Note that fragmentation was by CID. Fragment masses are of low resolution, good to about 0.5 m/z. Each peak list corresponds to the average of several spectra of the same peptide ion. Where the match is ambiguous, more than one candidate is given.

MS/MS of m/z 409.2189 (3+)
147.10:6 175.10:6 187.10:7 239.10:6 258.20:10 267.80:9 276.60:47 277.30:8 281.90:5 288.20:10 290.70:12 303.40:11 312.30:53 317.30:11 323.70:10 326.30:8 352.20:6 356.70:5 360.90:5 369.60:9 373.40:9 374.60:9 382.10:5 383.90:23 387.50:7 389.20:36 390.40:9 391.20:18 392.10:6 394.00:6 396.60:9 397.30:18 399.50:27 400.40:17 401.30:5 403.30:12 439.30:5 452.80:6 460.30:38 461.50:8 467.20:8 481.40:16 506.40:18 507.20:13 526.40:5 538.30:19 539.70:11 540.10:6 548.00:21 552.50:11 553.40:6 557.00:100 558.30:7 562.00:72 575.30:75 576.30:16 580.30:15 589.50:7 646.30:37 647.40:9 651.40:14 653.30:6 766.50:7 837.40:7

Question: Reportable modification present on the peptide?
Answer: No, there is none to report.

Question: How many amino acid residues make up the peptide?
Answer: The peptide has 11 residues.

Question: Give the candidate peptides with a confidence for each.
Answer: LTHEVADAIEK, probability 99%

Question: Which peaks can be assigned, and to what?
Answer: 147.10 (y1), 187.10 (a2), 258.20 (y2-H2O), 288.20 (y5++), 290.70 (b5++), 317.30 (b6-H2O++), 323.70 (y6++), 326.30 (b6++), 352.20 (b3), 373.40 (y7++), 383.90 (b7++), 389.20 (y3), 390.40 (y3 13C), 403.30 (precursor-H2O+++), 460.30 (y4), 506.40 (y9++), 557.00 (y10++), 558.30 (y5-NH3), 575.30 (y5), 576.30 (y5 13C), 580.30 (b5), 646.30 (y6), 647.40 (y6 13C), 651.40 (b6), 766.50 (b7), 837.40 (b8)

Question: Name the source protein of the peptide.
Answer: ATP-dependent 6-phosphofructokinase (pfk1, O42938), residues 534 to 544.